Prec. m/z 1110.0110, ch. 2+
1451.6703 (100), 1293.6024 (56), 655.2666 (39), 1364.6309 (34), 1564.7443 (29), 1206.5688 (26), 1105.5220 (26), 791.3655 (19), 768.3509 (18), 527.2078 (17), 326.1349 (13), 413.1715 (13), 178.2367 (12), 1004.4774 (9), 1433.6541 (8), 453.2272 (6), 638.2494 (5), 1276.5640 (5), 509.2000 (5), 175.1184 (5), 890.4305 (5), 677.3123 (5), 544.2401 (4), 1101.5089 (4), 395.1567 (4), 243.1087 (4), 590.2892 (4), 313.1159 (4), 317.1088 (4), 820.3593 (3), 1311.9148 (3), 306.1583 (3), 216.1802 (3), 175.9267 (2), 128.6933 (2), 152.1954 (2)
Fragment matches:
175.1184  y1
243.1087  internal NQ
306.1583  y2
317.1088  internal DSN
326.1349  b3
395.1567  b4-H2O
413.1715  b4
453.2272  y3
509.2000  b5-H2O
527.2078  b5
590.2892  y4
638.2494  b6-NH3
655.2666  b6
677.3123  y5
768.3509  b7
791.3655  y6
890.4305  y7
1004.4774  y8
1101.5089  precursor-NH3++
1105.5220  y9
1206.5688  y10
1276.5640  y11-NH3
1293.6024  y11
1364.6309  y12
1433.6541  y13-H2O
1451.6703  y13
1564.7443  y14
Proposed peptide: (pyro)-QVDSNQLSASTTNVNSHFMR [99%]
Chemical formula: C91H143N29O34S | Theoretical neutral mass: 2218.0073 Da | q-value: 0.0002 | From protein: Glutamine-dependent NAD(+) synthetase (LOC113508446, A0A7E5X3T0) | Observed mass: 2218.007 Da

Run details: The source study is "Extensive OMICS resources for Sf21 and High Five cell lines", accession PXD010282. The study's record names Spodoptera frugiperda and Trichoplusia ni. Proteolysis was carried out with trypsin. Fragment m/z values are singly charged equivalents where a charge could be assigned, and as recorded otherwise.